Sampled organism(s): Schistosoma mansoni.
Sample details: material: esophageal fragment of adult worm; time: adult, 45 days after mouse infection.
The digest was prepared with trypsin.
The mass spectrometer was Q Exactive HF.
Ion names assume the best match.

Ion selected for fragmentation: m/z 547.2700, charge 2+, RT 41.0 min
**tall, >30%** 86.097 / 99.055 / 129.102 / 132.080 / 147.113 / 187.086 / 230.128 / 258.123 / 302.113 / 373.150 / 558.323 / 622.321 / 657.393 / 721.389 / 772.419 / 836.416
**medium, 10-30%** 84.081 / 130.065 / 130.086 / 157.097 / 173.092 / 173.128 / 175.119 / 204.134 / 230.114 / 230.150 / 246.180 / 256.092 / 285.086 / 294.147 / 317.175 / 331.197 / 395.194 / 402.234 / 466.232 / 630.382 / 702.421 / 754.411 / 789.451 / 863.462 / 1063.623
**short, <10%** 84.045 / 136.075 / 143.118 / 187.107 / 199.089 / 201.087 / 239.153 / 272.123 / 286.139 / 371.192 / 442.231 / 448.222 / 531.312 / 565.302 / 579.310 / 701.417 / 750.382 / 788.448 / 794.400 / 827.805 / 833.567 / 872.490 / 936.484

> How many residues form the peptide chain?
Length: 10 residues.

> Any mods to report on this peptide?
Yes. Modification list: oxidation on M9.

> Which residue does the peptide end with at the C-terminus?
Residue: lysine (K).

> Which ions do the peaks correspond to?
147.113 [y(1) +K]; 294.147 [y(2) +M[Oxidation]]; 395.194 [y(3) +T]; 466.232 [y(4) +A]; 565.302 [y(5) +V]; 622.321 [y(6) +G]; 721.389 [y(7) +V]; 836.416 [y(8) +D]; 258.123 [b(2) +AW]; 373.150 [b(3) +D]; 129.102 [y(1)-H2O]; 130.086 [y(1)-NH3]; 230.150 [y(2)-CH4SO]; 331.197 [y(3)-CH4SO]; 402.234 [y(4)-CH4SO]; 448.222 [y(4)-H2O]; 558.323 [y(6)-CH4SO]; 657.393 [y(7)-CH4SO]; 772.419 [y(8)-CH4SO]; 230.128 [a(2)]; 272.123 [internal DVG]; 371.192 [internal DVGV]; 84.081 [K-NH3 immonium]

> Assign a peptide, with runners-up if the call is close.
AWDVGVATM[Oxidation]K (prob. 99%)

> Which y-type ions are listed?
y1, y2, y3, y4, y5, y6, y7 and y8.